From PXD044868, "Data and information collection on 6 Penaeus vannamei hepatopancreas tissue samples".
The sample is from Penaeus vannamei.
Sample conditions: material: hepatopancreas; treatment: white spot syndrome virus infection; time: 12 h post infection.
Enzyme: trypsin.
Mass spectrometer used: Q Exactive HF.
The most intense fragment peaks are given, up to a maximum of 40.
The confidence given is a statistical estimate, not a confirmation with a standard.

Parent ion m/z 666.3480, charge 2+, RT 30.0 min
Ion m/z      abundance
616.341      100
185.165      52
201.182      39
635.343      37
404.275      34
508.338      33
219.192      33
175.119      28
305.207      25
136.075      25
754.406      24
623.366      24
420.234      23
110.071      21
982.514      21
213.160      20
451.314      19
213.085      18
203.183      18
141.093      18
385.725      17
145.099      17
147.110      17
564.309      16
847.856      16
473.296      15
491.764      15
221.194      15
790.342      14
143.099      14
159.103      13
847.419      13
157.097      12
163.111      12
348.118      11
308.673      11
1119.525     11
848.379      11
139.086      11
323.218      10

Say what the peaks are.
y1 +K(itraq8) at 451.31, y2 +G at 508.34, y3 +D at 623.37, y4 +M at 754.41, y7 +DSY at 1119.53, b2 +LV at 213.16, a2 at 185.17, immonium Y at 136.08

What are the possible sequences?
- LVDSYMDGK(itraq8) - 99%

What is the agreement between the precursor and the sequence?
Taking 666.3446 as the calculated m/z, the error equals +5.2 ppm.